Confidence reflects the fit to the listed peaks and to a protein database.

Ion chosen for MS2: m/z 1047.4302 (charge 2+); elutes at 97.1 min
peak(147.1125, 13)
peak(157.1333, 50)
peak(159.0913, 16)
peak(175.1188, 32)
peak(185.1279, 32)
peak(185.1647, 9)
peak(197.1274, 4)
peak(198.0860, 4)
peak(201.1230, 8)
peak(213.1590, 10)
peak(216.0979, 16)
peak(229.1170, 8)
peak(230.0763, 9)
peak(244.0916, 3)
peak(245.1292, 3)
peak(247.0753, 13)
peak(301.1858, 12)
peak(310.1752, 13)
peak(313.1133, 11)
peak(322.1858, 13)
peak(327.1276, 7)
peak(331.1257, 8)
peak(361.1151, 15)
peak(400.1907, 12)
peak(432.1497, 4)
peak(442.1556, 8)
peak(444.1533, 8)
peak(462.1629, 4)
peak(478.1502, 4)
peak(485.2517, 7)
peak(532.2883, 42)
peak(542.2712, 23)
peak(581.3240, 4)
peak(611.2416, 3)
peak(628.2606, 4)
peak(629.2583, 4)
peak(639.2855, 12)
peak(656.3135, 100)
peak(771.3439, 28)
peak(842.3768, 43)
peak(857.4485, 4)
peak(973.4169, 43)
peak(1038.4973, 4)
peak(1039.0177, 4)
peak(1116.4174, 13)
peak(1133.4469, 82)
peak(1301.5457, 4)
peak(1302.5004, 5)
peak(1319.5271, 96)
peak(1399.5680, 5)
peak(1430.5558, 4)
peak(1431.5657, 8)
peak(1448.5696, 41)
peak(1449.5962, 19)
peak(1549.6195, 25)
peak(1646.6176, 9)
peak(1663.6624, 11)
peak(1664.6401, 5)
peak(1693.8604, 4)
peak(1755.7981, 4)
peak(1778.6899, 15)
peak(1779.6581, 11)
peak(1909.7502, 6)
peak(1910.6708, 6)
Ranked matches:
1. AIMDNTEWC(+57.02)MADNGYFR - 99%
PTMs: carbamidomethylation on C9
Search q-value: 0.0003
Precursor neutral mass: 2092.846 Da
Order taken from the database: A1-I2
Matched peaks: [(656.3135, "y5"), (1319.5271, "y10"), (1133.4469, "y9"), (157.1333, "a2"), (973.4169, "y8"), (842.3768, "y7"), (1448.5696, "y11"), (185.1279, "b2"), (175.1188, "y1"), (771.3439, "y6"), (1549.6195, "y12"), (542.2712, "y4"), (216.0979, "internal-NT"), (159.0913, "immonium W"), (361.1151, "internal-MDN"), (1778.6899, "y14"), (247.0753, "internal-MD"), (1116.4174, "y9-NH3"), (322.1858, "y2"), (639.2855, "y5-NH3"), (313.1133, "internal-DNT-H2O"), (1663.6624, "y13"), (230.0763, "internal-DN"), (331.1257, "internal-DNT"), (485.2517, "y3"), (1302.5004, "y10-NH3"), (1430.5558, "y11-H2O"), (629.2583, "b6-NH3"), (198.0860, "internal-NT-H2O"), (462.1629, "internal-MDNT"), (245.1292, "internal-IM")]

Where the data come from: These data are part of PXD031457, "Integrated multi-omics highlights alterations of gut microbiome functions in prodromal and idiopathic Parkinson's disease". Recorded for this sample: organism: human gut metagenome; material: feces. Protein cleavage by trypsin. Instrument: Q Exactive HF.